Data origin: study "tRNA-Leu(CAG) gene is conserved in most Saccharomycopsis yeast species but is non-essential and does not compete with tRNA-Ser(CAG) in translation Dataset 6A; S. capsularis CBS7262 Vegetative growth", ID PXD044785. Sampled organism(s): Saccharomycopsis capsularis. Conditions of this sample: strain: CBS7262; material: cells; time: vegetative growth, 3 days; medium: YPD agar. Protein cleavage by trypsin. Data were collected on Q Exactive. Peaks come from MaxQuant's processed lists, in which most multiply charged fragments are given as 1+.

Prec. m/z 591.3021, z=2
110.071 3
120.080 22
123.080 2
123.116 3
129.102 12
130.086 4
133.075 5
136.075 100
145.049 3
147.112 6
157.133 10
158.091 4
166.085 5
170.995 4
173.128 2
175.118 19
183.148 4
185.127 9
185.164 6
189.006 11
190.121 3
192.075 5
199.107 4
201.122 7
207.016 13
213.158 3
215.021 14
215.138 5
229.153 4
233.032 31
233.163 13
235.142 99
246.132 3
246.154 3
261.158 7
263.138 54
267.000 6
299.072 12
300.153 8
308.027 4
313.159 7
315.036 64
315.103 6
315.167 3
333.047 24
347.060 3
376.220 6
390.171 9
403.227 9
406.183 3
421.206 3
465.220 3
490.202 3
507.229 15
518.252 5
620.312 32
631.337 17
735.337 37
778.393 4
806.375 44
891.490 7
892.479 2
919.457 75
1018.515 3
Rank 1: YVLADITC(+57.02)AR
Reliability: confident
Not ruled out: none found
Formula: C51H84N14O16S
Calculated mass: 1180.5910 Da
Bonds covered: 9 of 9
Protein: 60S ribosomal export protein NMD3 (DASC09_005220, A0AAV5QF09)
Precursor neutral mass: 1180.590 Da
Residues whose order the peaks leave open: none
Peak labels:
- imm Y, 136.075
- a2+, 235.142
- y8+, 919.457
- b2+, 263.138
- y7+, 806.375
- y6+, 735.337
- y5+, 620.312
- y1+, 175.118
- y4+, 507.229
- LA-CO internal, 157.133
- LA internal, 185.127
- LAD internal, 300.153
- VL-CO internal, 185.164
- b3+, 376.220
- IT internal, 215.138
- y1-NH3+, 158.091
- VL internal, 213.158
- y3+, 406.183
- y2+, 246.154
- y4-NH3+, 490.202
- y9+, 1018.515